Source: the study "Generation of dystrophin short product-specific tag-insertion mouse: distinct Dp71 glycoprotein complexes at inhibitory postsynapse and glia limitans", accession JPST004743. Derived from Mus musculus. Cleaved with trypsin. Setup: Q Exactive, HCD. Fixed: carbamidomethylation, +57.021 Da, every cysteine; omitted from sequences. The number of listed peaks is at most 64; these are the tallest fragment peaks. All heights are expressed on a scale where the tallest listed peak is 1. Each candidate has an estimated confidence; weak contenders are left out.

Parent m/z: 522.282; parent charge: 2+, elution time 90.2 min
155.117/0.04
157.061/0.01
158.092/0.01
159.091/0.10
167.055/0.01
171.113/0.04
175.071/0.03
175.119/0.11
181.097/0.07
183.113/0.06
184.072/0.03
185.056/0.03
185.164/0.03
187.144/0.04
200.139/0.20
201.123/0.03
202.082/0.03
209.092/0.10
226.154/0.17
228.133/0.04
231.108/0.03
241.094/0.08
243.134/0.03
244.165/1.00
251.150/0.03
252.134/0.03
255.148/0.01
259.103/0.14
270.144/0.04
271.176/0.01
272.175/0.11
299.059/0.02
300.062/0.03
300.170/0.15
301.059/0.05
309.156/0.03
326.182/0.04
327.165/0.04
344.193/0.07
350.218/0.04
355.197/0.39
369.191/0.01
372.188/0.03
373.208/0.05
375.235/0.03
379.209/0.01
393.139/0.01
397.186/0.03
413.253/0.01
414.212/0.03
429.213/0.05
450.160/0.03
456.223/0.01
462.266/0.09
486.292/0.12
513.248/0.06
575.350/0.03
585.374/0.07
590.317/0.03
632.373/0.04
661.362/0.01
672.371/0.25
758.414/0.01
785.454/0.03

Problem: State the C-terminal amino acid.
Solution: Lysine (K)

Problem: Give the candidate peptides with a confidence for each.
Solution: GSNIWLEPK [99%]

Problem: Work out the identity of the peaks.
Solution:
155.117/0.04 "?"
157.061/0.01 "?"
158.092/0.01 "?"
159.091/0.10 "W immonium"
167.055/0.01 "?"
171.113/0.04 "?"
175.071/0.03 "?"
175.119/0.11 "?"
181.097/0.07 "?"
183.113/0.06 "?"
184.072/0.03 "int. SN-H2O"
185.056/0.03 "?"
185.164/0.03 "?"
187.144/0.04 "?"
200.139/0.20 "int. NI-CO"
201.123/0.03 "?"
202.082/0.03 "int. SN"
209.092/0.10 "?"
226.154/0.17 "y2-H2O"
228.133/0.04 "int. NI"
231.108/0.03 "a3"
241.094/0.08 "b3-H2O"
243.134/0.03 "int. LE"
244.165/1.00 "y2"
251.150/0.03 "?"
252.134/0.03 "?"
255.148/0.01 "?"
259.103/0.14 "b3"
270.144/0.04 "?"
271.176/0.01 "?"
272.175/0.11 "int. IW-CO"
299.059/0.02 "?"
300.062/0.03 "?"
300.170/0.15 "int. IW"
301.059/0.05 "?"
309.156/0.03 "?"
326.182/0.04 "?"
327.165/0.04 "?"
344.193/0.07 "a4"
350.218/0.04 "?"
355.197/0.39 "y3-H2O"
369.191/0.01 "?"
372.188/0.03 "b4"
373.208/0.05 "y3"
375.235/0.03 "?"
379.209/0.01 "?"
393.139/0.01 "?"
397.186/0.03 "?"
413.253/0.01 "int. IWL"
414.212/0.03 "int. NIW"
429.213/0.05 "int. WLE"
450.160/0.03 "?"
456.223/0.01 "?"
462.266/0.09 "?"
486.292/0.12 "y4"
513.248/0.06 "?"
575.350/0.03 "?"
585.374/0.07 "?"
590.317/0.03 "?"
632.373/0.04 "?"
661.362/0.01 "?"
672.371/0.25 "y5"
758.414/0.01 "?"
785.454/0.03 "y6"

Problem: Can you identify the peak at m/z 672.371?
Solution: At m/z 672.371 the ion is y5, which denotes the last 5 residues (WLEPK), charge 1+.

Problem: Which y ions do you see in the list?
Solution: y2, y3, y4, y5 and y6.